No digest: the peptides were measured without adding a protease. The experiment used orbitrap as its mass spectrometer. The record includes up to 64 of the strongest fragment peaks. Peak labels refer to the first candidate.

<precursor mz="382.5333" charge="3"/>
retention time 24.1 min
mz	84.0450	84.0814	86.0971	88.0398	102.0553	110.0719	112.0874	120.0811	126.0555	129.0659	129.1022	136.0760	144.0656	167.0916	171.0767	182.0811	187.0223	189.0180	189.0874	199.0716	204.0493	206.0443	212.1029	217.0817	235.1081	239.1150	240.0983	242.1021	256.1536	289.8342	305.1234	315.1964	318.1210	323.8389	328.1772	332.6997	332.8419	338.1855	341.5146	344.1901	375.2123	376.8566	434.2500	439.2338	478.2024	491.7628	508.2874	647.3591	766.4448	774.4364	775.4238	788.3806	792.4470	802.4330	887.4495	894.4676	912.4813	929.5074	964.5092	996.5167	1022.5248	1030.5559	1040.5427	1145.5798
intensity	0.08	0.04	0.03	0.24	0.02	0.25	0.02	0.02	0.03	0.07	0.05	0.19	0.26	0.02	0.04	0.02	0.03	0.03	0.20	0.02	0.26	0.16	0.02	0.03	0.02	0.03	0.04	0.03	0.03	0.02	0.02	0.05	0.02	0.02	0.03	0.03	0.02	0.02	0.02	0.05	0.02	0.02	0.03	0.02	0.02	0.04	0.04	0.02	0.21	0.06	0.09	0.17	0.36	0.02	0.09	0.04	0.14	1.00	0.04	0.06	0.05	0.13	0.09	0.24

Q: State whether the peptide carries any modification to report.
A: None.

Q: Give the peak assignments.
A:
- y1 +Y, 182.0811
- y4 +IRG, 508.2874
- y5 2+ +R, 332.6997
- y6 +Q, 792.4470
- y7 +H, 929.5074
- y8 +T, 1030.5559
- y8 3+, 344.1901
- b2 +DT, 217.0817
- b8, 964.5092
- y5-NH3, 647.3591
- y6-NH3, 775.4238
- y7-NH3, 912.4813
- b2-H2O, 199.0716
- a1, 88.0398
- a2, 189.0874
- p-NH3 3+, 376.8566
- p, 1145.5798
- int(TH), 239.1150
- imm. Q-NH3, 84.0450
- imm. L/I, 86.0971
- imm. H, 110.0719
- imm. R-NH3, 112.0874
- imm. Y, 136.0760

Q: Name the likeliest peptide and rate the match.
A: DTHQRIRGY (prob. 0.99)